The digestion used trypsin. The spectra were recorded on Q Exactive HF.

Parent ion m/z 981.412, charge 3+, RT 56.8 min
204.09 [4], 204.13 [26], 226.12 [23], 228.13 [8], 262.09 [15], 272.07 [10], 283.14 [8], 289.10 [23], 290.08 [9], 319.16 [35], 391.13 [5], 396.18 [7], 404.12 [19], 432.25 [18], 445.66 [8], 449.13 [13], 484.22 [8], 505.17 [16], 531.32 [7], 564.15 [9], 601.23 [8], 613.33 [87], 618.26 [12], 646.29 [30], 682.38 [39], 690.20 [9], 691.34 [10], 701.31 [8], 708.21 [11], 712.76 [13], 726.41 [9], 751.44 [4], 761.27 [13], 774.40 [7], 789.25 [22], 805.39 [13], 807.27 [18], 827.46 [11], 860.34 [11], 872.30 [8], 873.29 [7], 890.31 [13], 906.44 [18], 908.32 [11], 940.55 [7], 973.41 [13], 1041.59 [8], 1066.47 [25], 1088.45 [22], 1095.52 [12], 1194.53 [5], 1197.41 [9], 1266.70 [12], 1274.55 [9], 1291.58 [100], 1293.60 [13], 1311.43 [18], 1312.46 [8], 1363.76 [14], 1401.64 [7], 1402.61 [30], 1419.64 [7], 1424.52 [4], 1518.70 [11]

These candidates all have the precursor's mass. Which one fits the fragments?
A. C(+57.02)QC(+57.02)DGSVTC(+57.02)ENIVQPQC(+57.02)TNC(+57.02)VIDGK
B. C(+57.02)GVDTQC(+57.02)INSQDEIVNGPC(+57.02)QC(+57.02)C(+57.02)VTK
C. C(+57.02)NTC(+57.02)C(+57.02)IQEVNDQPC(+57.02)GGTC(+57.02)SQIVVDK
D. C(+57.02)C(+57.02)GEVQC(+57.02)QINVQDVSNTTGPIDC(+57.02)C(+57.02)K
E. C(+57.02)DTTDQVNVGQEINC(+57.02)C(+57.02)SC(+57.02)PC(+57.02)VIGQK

C(+57.02)QC(+57.02)DGSVTC(+57.02)ENIVQPQC(+57.02)TNC(+57.02)VIDGK, listed as A. Matches (b and y ions) = 21 for A, 0 for B, 0 for C, 0 for D and 0 for E.

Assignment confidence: 0.99
Explained peaks: 204.13 y2, 319.16 y3, 432.25 y4, 531.32 y5, 691.34 y6, 805.39 y7, 906.44 y8, 1066.47 y9, 1194.53 y10, 1291.58 y11, 646.29 y11++, 1419.64 y12, 1518.70 y13, 289.10 b2, 449.13 b3, 564.15 b4, 708.21 b6, 807.27 b7, 908.32 b8, 1311.43 b11, 1424.52 b12, 1274.55 y11-NH3, 1402.61 y12-NH3, 701.31 y12-H2O++, 272.07 b2-NH3, 690.20 b6-H2O, 890.31 b8-H2O, 226.12 int. QP, 228.13 int. NI, 262.09 int. TC(+57.02), 290.08 int. C(+57.02)E, 391.13 int. TC(+57.02)E, 404.12 int. QC(+57.02)D, 505.17 int. TC(+57.02)EN, 761.27 int. PQC(+57.02)TNC(+57.02)
Probable second peptide in the scan: GVDKLC(+57.02)YGTTPGQNSPPQTLTLPPNSAK (3+, m/z 981.16): 613.33 y6, 726.41 y7, 827.46 y8, 940.55 y9, 1041.59 y10, 1095.52 b10, 1266.70 y12, 1363.76 y13